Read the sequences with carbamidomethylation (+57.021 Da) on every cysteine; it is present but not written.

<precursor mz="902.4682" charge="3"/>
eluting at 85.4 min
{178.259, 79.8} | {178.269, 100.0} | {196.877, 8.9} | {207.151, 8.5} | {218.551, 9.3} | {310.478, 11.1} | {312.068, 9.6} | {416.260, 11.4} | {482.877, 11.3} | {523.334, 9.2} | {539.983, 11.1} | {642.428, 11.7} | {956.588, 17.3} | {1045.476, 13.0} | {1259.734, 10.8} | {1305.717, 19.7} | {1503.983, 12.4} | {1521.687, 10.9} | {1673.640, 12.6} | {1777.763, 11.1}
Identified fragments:
ion	m/z
y12	1305.717
y9	956.588
b10	1045.476
y6	642.428
y4	416.260
Top candidate: VVAQSTNSEEIIEGEYNTVLLAIGR
Confidence: 0.60
Competing matches: none

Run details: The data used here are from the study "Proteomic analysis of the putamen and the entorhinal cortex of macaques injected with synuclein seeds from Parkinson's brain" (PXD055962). Digest: trypsin. Spectra were acquired by HCD fragmentation; the instrument was Orbitrap Fusion Lumos.